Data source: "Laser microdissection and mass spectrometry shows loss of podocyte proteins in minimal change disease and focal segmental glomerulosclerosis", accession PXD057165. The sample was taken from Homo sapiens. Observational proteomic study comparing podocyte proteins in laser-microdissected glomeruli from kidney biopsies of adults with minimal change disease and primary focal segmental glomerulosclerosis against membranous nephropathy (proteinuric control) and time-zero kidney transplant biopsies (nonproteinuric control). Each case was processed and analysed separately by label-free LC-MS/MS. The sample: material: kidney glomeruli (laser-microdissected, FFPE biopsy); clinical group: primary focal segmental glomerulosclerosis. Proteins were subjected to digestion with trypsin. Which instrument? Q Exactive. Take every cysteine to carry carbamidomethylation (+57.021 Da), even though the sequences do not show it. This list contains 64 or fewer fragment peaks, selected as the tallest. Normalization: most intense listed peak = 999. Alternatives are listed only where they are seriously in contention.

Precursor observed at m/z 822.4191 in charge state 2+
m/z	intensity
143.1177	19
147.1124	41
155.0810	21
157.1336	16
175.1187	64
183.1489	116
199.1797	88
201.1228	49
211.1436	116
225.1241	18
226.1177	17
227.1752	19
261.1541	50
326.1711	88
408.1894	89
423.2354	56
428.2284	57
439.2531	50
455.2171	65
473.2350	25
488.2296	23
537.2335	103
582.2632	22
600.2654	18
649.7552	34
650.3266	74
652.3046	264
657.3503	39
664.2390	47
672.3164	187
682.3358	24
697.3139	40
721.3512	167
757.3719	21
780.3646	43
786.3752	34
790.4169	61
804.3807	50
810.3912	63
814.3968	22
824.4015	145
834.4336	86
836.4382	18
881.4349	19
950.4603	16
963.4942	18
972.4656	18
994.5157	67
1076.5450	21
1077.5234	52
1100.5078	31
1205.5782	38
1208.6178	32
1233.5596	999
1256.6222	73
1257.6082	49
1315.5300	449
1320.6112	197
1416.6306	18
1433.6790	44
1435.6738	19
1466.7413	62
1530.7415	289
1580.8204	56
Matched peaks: 147.11 y1 +K | 261.15 y2 +N | 408.19 y3 +M[Oxidation] | 537.23 y4 +E | 721.35 y6 +AL | 834.43 y7 +L | 1076.55 y9 +NQ | 1205.58 y10 +E | 1320.61 y11 +D | 1433.68 y12 +I | 1530.74 y13 +P | 211.14 b2 +LP | 439.25 b4 +ID | 682.34 b6 +EN | 810.39 b7 +Q | 994.52 b9 +LA | 657.35 y6-CH4SO | 473.24 y8-NH3++ | 1466.74 y13-CH4SO | 183.15 a2 | 790.42 precursor-CH4SO++ | 326.17 PID internal | 697.31 PIDENQ internal
Rank 1: LPIDENQLALEM[Oxidation]NK [secure]
PTMs: oxidation on M12
Monoisotopic mass: 1642.8236 Da
Error: +0.0 ppm
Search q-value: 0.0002
From protein: Neprilysin (MME, P08473)
Order not shown by the fragments: none